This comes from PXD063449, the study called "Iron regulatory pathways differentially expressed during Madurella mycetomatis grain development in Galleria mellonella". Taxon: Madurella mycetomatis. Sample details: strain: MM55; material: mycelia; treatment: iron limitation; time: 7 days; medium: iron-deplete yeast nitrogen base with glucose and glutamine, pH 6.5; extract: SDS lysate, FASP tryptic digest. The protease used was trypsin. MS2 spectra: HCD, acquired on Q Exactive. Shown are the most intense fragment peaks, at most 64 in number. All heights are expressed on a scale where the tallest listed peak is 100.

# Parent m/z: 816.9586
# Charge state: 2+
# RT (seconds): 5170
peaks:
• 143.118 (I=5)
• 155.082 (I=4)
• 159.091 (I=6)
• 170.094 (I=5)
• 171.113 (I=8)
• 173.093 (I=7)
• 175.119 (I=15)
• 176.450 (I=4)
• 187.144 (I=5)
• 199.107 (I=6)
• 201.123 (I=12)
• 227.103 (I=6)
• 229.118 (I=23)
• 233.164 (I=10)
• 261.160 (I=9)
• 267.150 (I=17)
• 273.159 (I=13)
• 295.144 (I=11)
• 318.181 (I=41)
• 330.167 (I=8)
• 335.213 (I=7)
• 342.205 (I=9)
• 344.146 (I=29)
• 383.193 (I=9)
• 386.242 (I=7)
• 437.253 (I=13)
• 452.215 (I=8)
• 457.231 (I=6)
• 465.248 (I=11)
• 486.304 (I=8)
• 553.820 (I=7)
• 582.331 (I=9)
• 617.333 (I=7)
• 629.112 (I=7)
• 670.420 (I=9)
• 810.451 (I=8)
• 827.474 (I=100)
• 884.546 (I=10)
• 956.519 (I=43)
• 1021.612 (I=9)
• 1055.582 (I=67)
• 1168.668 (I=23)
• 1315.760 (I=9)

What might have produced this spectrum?
GLFFIVEPLGSNLAR - firm, 99%

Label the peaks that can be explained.
143.118 (a2) | 171.113 (b2) | 175.119 (y1) | 199.107 (EP-CO internal) | 201.123 (VE-CO internal) | 227.103 (EP internal) | 229.118 (VE internal) | 233.164 (LF-CO internal) | 261.160 (LF internal) | 267.150 (FF-CO internal) | 295.144 (FF internal) | 318.181 (b3) | 342.205 (IVE internal) | 437.253 (a4) | 465.248 (b4) | 617.333 (y6) | 810.451 (y8-NH3) | 827.474 (y8) | 956.519 (y9) | 1055.582 (y10) | 1168.668 (y11)

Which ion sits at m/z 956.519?
mz=956.519; ion=y9; description=the last 9 residues (EPLGSNLAR), charge 1+

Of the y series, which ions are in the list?
y1, y6, y8, y9, y10 and y11.